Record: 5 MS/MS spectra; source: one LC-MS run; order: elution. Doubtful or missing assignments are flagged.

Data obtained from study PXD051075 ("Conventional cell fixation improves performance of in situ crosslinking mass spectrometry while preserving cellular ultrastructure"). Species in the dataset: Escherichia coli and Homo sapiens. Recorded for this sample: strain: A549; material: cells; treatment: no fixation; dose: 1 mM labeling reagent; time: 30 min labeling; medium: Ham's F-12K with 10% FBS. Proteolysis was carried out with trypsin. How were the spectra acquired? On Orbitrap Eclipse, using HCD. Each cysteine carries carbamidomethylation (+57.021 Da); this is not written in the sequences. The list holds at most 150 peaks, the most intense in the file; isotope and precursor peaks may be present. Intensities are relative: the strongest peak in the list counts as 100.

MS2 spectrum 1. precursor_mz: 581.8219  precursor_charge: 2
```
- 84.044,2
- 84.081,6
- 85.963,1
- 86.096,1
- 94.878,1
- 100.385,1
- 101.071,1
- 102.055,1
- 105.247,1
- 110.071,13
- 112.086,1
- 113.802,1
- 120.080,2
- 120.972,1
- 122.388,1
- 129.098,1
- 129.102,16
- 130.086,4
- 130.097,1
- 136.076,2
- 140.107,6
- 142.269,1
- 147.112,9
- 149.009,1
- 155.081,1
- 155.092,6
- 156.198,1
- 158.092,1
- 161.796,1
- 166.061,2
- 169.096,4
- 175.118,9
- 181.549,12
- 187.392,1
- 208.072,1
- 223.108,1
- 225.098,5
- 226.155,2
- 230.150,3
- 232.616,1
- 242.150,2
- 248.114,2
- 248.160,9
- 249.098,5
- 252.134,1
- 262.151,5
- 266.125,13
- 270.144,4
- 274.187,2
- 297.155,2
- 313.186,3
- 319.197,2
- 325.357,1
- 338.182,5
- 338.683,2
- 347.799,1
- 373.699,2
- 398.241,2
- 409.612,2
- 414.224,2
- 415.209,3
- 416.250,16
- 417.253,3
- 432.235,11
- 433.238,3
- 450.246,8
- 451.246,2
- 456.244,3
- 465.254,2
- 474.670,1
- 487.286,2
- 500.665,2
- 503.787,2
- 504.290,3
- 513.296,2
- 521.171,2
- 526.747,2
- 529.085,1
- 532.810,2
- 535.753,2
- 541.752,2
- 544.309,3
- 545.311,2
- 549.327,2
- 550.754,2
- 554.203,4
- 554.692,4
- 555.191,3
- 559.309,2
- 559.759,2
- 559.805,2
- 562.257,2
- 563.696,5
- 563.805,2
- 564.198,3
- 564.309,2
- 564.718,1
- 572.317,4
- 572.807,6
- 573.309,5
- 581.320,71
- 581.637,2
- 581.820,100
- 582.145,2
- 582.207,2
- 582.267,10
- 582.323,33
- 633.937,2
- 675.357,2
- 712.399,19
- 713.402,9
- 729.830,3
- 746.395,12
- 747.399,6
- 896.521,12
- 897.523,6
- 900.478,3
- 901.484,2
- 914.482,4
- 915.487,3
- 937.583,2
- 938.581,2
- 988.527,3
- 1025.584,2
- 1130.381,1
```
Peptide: HQK[Propionyl]PAGAPATK as its M+1 isotope, probability 90%
Calculated monoisotopic mass: 1160.6302 Da
Protein match: Signal recognition particle subunit SRP72 (SRP72, O76094)
Measured neutral mass: 1161.629 Da (M+1 peak)
Order not fixed by the main ion series: H1-Q2, P4-A5
Peak annotations:
147.112  y1
248.160  y2
319.197  y3
416.250  y4
487.286  y5
544.309  y6
712.399  y8
896.521  y9
266.125  b2
450.246  b3
675.357  b6
338.182  b6++
746.395  b7
373.699  b7++
914.482  b9
129.102  y1-H2O
130.086  y1-NH3
230.150  y2-H2O
398.241  y4-H2O
503.787  y10-H2O++
248.114  b2-H2O
249.098  b2-NH3
432.235  b3-H2O
572.317  prec-H2O++
572.807  prec-NH3++
581.320  prec++
169.096  PA internal
252.134  PAT-H2O internal
270.144  PAT internal
297.155  PAGA internal
313.186  QK[Propionyl] internal
84.044  imm. Q-NH3
84.081  imm. K-NH3
101.071  imm. Q
110.071  imm. H
338.683  b6++ isotope
417.253  y4 isotope
433.238  b3-H2O isotope
451.246  b3 isotope
504.290  y10-H2O++ isotope
545.311  y6 isotope
573.309  prec-NH3++ isotope
581.820  prec++ isotope
713.402  y8 isotope
747.399  b7 isotope
897.523  y9 isotope
915.487  b9 isotope

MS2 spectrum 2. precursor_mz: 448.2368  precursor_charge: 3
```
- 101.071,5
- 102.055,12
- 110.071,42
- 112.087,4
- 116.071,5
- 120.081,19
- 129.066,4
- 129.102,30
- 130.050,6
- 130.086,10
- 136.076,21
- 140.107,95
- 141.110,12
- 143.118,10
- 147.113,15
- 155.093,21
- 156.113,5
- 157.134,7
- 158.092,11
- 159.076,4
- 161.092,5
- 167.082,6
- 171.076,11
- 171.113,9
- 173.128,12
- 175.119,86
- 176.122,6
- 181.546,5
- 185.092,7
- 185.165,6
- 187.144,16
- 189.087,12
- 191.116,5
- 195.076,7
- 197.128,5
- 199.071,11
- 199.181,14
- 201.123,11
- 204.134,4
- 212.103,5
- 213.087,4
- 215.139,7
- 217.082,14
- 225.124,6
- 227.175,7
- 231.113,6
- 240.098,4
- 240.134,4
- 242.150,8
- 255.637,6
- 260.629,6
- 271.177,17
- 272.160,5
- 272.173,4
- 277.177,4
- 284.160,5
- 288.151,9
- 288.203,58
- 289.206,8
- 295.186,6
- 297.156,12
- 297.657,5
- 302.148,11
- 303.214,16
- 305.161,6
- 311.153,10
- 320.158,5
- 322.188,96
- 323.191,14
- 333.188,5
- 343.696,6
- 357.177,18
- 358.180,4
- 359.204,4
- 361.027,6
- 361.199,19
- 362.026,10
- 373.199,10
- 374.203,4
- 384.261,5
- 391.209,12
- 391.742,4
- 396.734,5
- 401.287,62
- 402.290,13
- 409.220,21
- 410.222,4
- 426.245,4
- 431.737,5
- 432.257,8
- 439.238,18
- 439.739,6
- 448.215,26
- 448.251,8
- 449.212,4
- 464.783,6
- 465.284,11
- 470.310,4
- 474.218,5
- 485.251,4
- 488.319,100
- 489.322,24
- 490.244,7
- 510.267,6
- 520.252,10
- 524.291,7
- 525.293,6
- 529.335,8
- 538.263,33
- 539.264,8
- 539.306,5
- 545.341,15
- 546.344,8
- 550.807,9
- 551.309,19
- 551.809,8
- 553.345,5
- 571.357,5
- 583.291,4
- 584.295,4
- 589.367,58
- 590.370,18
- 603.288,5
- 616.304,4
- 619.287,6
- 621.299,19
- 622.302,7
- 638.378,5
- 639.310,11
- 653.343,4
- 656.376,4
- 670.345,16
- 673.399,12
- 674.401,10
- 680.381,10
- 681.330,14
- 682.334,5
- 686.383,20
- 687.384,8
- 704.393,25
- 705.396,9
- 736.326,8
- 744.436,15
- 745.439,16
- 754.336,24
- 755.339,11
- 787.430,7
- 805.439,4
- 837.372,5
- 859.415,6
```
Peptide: HK[Propionyl]SETDTSLIR, probability 90%
Calculated monoisotopic mass: 1341.6888 Da
Error: -0.2 ppm
Protein match: T-complex protein 1 subunit zeta (CCT6A, P40227)
Measured neutral mass: 1341.689 Da
Order not fixed by the main ion series: H1-K2
Peak annotations:
175.119  y1
288.203  y2
401.287  y3
488.319  y4
589.367  y5
295.186  y5++
704.393  y6
805.439  y7
322.188  b2
409.220  b3
538.263  b4
639.310  b5
320.158  b5++
754.336  b6
158.092  y1-NH3
271.177  y2-NH3
384.261  y3-NH3
470.310  y4-H2O
571.357  y5-H2O
686.383  y6-H2O
343.696  y6-H2O++
787.430  y7-H2O
305.161  b2-NH3
391.209  b3-H2O
520.252  b4-H2O
260.629  b4-H2O++
621.299  b5-H2O
311.153  b5-H2O++
736.326  b6-H2O
837.372  b7-H2O
510.267  a4
161.092  TS-CO internal
171.076  TS-H2O internal
173.128  SL-CO internal
189.087  TS internal
199.071  SE-H2O internal
199.181  LI-CO internal
201.123  SL internal
217.082  SE internal
227.175  LI internal
272.160  K[Propionyl]S internal
102.055  imm. E
110.071  imm. H
112.087  imm. R-NH3
176.122  y1 isotope
289.206  y2 isotope
323.191  b2 isotope
402.290  y3 isotope
410.222  b3 isotope
489.322  y4 isotope
539.264  b4 isotope
590.370  y5 isotope
622.302  b5-H2O isotope
687.384  y6-H2O isotope
705.396  y6 isotope
755.339  b6 isotope

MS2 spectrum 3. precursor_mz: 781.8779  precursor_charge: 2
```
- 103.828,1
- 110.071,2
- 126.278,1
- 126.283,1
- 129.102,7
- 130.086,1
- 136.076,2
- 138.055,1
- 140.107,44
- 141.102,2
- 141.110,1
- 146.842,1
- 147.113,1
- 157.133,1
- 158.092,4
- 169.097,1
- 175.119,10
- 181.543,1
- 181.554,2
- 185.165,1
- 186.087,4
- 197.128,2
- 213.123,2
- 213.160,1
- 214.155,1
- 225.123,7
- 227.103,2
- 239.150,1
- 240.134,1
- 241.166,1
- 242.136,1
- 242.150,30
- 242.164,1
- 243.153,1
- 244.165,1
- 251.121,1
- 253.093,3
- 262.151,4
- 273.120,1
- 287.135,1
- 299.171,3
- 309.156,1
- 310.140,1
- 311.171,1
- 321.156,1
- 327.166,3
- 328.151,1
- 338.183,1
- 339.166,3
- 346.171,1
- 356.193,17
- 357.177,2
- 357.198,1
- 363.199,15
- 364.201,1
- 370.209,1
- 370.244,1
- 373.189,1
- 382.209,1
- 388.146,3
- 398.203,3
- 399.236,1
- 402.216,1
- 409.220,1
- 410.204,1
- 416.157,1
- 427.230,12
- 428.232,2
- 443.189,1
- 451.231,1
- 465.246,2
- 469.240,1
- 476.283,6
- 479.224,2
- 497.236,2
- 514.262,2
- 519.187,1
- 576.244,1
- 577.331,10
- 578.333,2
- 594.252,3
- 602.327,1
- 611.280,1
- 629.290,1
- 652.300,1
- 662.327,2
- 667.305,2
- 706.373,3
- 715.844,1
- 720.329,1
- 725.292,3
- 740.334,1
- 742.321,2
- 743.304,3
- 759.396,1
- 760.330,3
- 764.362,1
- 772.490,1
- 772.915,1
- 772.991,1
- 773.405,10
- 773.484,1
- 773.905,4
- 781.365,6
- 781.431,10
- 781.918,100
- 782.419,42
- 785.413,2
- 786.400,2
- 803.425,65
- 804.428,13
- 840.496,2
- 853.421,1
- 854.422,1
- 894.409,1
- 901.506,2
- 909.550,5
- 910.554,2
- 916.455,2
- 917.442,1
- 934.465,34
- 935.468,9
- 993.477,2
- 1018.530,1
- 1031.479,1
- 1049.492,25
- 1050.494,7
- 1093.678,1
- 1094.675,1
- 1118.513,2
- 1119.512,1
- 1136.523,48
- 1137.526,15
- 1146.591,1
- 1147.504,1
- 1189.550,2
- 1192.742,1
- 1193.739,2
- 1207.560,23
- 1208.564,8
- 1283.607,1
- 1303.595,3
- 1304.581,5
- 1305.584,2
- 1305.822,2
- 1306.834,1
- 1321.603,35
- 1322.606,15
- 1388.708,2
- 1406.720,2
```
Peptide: GK[Propionyl]NASDMPETITSR, probability 90%
Calculated monoisotopic mass: 1561.7406 Da
Error: +0.4 ppm
Protein match: Signal peptide peptidase (HM13, Q8TCT9)
Measured neutral mass: 1561.741 Da
Order not fixed by the main ion series: G1-K2
Peak annotations:
175.119  y1
262.151  y2
363.199  y3
476.283  y4
577.331  y5
706.373  y6
803.425  y7
402.216  y7++
934.465  y8
1049.492  y9
1136.523  y10
1207.560  y11
1321.603  y12
242.150  b2
356.193  b3
427.230  b4
514.262  b5
629.290  b6
760.330  b7
158.092  y1-NH3
346.171  y3-NH3
785.413  y7-H2O
786.400  y7-NH3
916.455  y8-H2O
917.442  y8-NH3
1031.479  y9-H2O
1118.513  y10-H2O
1189.550  y11-H2O
1303.595  y12-H2O
1304.581  y12-NH3
652.300  y12-H2O++
225.123  b2-NH3
338.183  b3-H2O
339.166  b3-NH3
409.220  b4-H2O
410.204  b4-NH3
497.236  b5-NH3
611.280  b6-H2O
742.321  b7-H2O
743.304  b7-NH3
214.155  a2
399.236  a4
186.087  NA internal
227.103  PE internal
273.120  NAS internal
299.171  K[Propionyl]N internal
310.140  PET-H2O internal
328.151  PET internal
370.209  K[Propionyl]NA internal
388.146  NASD internal
243.153  b2 isotope
357.198  b3 isotope
364.201  y3 isotope
428.232  b4 isotope
578.333  y5 isotope
804.428  y7 isotope
935.468  y8 isotope
1050.494  y9 isotope
1119.512  y10-H2O isotope
1137.526  y10 isotope
1208.564  y11 isotope
1305.584  y12-NH3 isotope
1322.606  y12 isotope

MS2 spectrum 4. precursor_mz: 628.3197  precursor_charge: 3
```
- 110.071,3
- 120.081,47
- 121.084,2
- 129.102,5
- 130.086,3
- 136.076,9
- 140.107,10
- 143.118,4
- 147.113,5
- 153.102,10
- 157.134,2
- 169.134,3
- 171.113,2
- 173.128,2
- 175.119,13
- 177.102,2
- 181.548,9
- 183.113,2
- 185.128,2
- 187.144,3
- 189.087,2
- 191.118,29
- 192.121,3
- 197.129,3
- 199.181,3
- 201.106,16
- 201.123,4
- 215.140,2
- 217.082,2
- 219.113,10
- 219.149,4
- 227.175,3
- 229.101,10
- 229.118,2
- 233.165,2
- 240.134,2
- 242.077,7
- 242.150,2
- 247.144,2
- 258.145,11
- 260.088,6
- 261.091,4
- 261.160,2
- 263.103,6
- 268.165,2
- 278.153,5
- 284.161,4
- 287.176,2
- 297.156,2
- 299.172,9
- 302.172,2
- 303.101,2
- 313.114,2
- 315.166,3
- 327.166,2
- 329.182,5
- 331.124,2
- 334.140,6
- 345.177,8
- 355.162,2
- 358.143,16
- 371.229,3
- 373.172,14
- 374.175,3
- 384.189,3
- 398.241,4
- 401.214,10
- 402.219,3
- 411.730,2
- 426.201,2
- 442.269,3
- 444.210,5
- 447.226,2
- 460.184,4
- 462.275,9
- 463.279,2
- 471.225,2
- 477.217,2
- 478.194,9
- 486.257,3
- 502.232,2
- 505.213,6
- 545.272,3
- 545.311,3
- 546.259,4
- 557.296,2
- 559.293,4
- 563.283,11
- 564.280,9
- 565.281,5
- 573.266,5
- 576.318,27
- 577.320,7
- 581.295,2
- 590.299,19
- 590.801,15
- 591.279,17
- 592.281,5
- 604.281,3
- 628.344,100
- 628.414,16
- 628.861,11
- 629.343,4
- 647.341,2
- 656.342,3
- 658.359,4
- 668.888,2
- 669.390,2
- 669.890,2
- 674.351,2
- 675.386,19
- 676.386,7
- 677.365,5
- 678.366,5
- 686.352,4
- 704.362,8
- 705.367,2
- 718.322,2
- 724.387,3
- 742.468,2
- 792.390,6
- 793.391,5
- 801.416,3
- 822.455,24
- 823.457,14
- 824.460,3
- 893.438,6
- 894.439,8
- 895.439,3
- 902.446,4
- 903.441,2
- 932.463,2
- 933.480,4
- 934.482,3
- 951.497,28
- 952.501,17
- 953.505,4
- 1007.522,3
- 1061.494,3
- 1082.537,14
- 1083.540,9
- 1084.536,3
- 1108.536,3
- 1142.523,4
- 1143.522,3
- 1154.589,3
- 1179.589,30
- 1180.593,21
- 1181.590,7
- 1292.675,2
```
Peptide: AFDSGIIPMEFVNK[Propionyl]MK, probability 90%
Calculated monoisotopic mass: 1881.9369 Da
Error: +0.2 ppm
Protein match: ATP-citrate synthase (ACLY, P53396)
Measured neutral mass: 1881.937 Da
Order not fixed by the main ion series: A1-F2, S4-G5
Peak annotations:
147.113  y1
278.153  y2
462.275  y3
576.318  y4
675.386  y5
822.455  y6
411.730  y6++
951.497  y7
1082.537  y8
1179.589  y9
590.299  y9++
1292.675  y10
219.113  b2
334.140  b3
478.194  b5
591.279  b6
704.362  b7
801.416  b8
932.463  b9
1061.494  b10
129.102  y1-H2O
130.086  y1-NH3
559.293  y4-NH3
658.359  y5-NH3
933.480  y7-H2O
581.295  y9-H2O++
460.184  b5-H2O
573.266  b6-H2O
686.352  b7-H2O
191.118  a2
563.283  a6
143.118  GI-CO internal
171.113  GI internal
199.181  II-CO internal
201.106  PM-CO internal
219.149  FV-CO internal
227.175  II internal
229.101  PM internal
240.134  SGI-H2O internal
242.077  DSG-H2O internal
247.144  FV internal
258.145  SGI internal
260.088  DSG internal
261.091  ME internal
263.103  FD internal
299.172  NK[Propionyl] internal
358.143  PME internal
371.229  SGII internal
373.172  DSGI internal
398.241  VNK[Propionyl] internal
471.225  IPME internal
505.213  PMEF internal
545.311  FVNK[Propionyl] internal
604.281  PMEFV internal
718.322  PMEFVN internal
120.081  imm. F
121.084  imm. F isotope
192.121  a2 isotope
374.175  DSGI internal isotope
463.279  y3 isotope
577.320  y4 isotope
590.801  y9++ isotope
592.281  b6 isotope
676.386  y5 isotope
705.367  b7 isotope
823.457  y6 isotope
824.460  y6 2nd isotope
934.482  y7-H2O isotope
952.501  y7 isotope
953.505  y7 2nd isotope
1083.540  y8 isotope
1084.536  y8 2nd isotope
1180.593  y9 isotope
1181.590  y9 2nd isotope

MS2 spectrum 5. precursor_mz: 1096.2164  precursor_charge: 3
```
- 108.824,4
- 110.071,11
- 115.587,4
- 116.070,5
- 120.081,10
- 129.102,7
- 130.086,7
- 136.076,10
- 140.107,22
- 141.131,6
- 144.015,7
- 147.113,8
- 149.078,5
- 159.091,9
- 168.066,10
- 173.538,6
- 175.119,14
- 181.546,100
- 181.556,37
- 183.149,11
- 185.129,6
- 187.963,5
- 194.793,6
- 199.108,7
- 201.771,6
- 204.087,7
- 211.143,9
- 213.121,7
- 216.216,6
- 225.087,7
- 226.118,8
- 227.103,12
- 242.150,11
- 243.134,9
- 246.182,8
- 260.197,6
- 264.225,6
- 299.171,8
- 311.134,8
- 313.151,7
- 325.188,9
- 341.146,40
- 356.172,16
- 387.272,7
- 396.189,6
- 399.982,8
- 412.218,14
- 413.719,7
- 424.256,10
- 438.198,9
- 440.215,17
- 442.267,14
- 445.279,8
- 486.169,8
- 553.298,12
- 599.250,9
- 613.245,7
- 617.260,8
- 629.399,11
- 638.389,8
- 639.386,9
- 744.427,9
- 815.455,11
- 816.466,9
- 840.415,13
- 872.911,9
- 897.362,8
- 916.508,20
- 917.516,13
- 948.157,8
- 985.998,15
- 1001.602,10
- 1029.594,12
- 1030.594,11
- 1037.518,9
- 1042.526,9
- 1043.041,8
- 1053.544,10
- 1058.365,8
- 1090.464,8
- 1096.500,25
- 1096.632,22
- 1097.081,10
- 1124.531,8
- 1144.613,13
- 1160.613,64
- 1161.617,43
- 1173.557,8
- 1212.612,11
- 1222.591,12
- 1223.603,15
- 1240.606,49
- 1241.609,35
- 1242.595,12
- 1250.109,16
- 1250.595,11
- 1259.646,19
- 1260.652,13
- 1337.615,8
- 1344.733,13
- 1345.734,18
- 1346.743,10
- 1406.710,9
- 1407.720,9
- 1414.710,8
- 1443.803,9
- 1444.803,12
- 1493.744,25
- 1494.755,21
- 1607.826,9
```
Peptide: K[Propionyl]KEPVGDDESVPENVLSFDDLTADALANLK as its M+1 isotope, probability 70% / KK[Propionyl]EPVGDDESVPENVLSFDDLTADALANLK as its M+1 isotope, probability 5%
The peaks do not settle the modification site.
Measured neutral mass: 3285.627 Da (M+1 peak)
Peak annotations for the first candidate:
147.113  y1
260.197  y2
445.279  y4
629.399  y6
744.427  y7
815.455  y8
916.508  y9
1029.594  y10
1144.613  y11
1259.646  y12
1406.710  y13
1493.744  y14
442.267  b3
638.389  b5
1240.606  b11
840.415  b15++
129.102  y1-H2O
130.086  y1-NH3
424.256  b3-H2O
213.121  b3-NH3++
1222.591  b11-H2O
1212.612  a11
299.171  LAN internal
341.146  PEN internal
440.215  VPEN internal
553.298  PENVL internal
613.245  PVGDDE internal
120.081  imm. F
639.386  b5 isotope
917.516  y9 isotope
1030.594  y10 isotope
1223.603  b11-H2O isotope
1241.609  b11 isotope
1260.652  y12 isotope
1407.720  y13 isotope
1494.755  y14 isotope